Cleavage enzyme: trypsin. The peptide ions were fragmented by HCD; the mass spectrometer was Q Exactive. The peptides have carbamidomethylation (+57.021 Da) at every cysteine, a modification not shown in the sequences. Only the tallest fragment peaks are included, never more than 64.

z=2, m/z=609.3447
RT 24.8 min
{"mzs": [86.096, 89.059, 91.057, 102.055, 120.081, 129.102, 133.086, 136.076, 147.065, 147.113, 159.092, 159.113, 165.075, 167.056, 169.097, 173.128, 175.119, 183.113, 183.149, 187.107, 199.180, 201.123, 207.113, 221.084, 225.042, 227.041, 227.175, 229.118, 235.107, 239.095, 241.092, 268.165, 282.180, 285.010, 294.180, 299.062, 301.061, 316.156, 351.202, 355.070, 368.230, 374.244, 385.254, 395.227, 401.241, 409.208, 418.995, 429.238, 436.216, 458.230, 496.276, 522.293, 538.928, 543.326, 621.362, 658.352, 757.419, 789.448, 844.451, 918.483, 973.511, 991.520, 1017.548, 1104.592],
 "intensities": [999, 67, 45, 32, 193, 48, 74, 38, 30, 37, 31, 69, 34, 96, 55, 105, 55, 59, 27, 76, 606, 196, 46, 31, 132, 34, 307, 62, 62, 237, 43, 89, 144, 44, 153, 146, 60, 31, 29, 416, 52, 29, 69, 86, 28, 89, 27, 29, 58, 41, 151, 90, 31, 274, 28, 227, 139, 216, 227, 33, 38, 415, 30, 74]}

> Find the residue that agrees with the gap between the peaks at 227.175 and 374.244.
Peak-to-peak difference 147.069; matches phenylalanine (F), residue mass 147.068.

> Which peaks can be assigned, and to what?
immonium L/I (86.096), immonium F (120.081), int(SV-28) (159.113), int(SV-18) (169.097), y1 (175.119), int(SV) (187.107), a2 (199.180), int(FS-28) (207.113), b2 (227.175), int(FS) (235.107), y3-17 (368.230), b3 (374.244), y3 (385.254), y5 (543.326), y6 (658.352), y7 (757.419), y8 (844.451), y9-18 (973.511), y9 (991.520)

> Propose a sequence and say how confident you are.
IIFSVDGTPIR, fairly confident